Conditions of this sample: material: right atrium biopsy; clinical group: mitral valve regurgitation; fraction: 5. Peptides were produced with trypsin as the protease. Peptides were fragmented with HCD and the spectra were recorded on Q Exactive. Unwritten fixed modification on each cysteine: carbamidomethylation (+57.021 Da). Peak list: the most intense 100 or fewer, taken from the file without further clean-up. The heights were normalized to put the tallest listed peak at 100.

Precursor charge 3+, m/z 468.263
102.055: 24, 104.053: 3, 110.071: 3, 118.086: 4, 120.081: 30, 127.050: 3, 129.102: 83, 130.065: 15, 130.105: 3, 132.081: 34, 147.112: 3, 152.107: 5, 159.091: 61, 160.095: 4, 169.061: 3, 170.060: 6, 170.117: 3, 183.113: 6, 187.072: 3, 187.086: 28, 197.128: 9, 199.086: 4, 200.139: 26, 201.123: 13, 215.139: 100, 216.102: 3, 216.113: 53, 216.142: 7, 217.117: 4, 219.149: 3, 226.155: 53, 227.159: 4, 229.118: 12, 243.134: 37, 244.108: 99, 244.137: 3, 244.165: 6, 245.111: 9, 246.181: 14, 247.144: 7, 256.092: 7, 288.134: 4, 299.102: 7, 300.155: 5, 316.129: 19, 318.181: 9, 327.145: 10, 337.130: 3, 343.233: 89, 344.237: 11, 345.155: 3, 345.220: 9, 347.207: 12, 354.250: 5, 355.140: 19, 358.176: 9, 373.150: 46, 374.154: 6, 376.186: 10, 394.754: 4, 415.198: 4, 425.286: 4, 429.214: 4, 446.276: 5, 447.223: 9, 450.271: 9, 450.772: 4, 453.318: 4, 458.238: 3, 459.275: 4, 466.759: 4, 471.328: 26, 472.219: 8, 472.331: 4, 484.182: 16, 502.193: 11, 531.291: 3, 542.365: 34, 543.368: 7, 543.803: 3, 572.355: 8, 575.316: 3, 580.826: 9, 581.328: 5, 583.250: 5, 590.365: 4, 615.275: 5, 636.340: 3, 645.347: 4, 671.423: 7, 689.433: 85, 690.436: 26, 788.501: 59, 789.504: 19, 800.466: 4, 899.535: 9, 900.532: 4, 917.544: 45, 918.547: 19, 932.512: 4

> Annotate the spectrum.
102.055 is imm E, 118.086 is y(1), 120.081 is imm F, 159.091 is imm W, 160.095 is imm W M+1, 169.061 is int. EG-H2O, 187.072 is int. EG, 200.139 is int. AK, 201.123 is int. EV-CO, 215.139 is a(2), 216.113 is int. GW-CO, 216.142 is a(2) M+1, 217.117 is int. GW-CO M+1, 219.149 is int. VF-CO, 226.155 is int. KP, 227.159 is int. KP M+1, 229.118 is int. EV, 243.134 is b(2), 244.108 is int. GW, 244.137 is b(2) M+1, 245.111 is int. GW M+1, 246.181 is y(2), 247.144 is int. VF, 288.134 is int. WE-CO, 300.155 is b(3), 316.129 is int. WE, 318.181 is int. VFA, 343.233 is y(3), 344.237 is y(3) M+1, 345.220 is y(6)++, 347.207 is int. FAK, 354.250 is int. KPK, 355.140 is int. EGW-H2O, 358.176 is int. EVF-H2O, 373.150 is int. EGW, 374.154 is int. EGW M+1, 376.186 is int. EVF, 394.754 is y(7)++, 415.198 is int. WEV, 425.286 is int. AKPK, 446.276 is int. VFAK, 447.223 is int. EVFA, 450.271 is y(8)-H2O++, 450.772 is y(8)-H2O++ M+1, 453.318 is y(4)-H2O, 459.275 is y(8)++, 471.328 is y(4), 472.219 is int. GWEV, 472.331 is y(4) M+1, 502.193 is int. EGWE, 542.365 is y(5), 543.368 is y(5) M+1, 543.803 is y(9)-NH3++, 580.826 is y(10)++, 581.328 is y(10)++ M+1, 615.275 is b(5), 636.340 is y(11)-H2O++, 645.347 is y(11)++, 689.433 is y(6), 690.436 is y(6) M+1, 788.501 is y(7), 789.504 is y(7) M+1, 899.535 is y(8)-H2O, 900.532 is y(8)-H2O M+1, 917.544 is y(8), 918.547 is y(8) M+1

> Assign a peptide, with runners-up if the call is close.
- LEGWEVFAKPKV, 99%